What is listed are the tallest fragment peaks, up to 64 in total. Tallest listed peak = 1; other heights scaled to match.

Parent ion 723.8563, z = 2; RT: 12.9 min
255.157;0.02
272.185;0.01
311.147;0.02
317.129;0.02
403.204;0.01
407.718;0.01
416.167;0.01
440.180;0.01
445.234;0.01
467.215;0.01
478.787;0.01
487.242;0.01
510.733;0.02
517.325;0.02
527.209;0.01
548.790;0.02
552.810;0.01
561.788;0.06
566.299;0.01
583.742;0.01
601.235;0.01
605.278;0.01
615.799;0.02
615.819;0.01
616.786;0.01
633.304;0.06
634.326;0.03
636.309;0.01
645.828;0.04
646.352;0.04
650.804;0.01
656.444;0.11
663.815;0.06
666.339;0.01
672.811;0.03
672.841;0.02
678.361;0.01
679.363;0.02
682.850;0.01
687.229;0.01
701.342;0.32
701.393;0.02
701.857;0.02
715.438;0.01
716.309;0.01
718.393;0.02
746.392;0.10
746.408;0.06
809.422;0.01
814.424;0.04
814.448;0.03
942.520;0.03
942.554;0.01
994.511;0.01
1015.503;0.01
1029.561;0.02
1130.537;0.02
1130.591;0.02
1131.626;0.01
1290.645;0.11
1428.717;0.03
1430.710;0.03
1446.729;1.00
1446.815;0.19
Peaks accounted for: y5 = 403.204 | y9 = 701.342 | y10 +I = 814.424 | y10++ = 407.718 | y11 +K = 942.520 | y12 +S = 1029.561 | y13 +T = 1130.591 | y14 +C(+57.02) = 1290.645 | y14++ = 645.828 | b2 +(+57.02)-VC(+57.02) = 317.129 | b5 +TSK = 633.304 | b6 +I = 746.392 | a6 = 718.393 | prec = 1446.729
First choice: (+57.02)-VC(+57.02)TSKIPSGGGGGGR
Probability: 0.80

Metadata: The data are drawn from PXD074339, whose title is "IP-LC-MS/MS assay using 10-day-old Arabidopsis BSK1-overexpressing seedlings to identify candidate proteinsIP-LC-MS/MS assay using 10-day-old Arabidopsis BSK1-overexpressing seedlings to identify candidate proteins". Sample origin: Arabidopsis thaliana. The proteins had been digested by trypsin. The instrument in this experiment was timsTOF Pro; ions were fragmented by CID.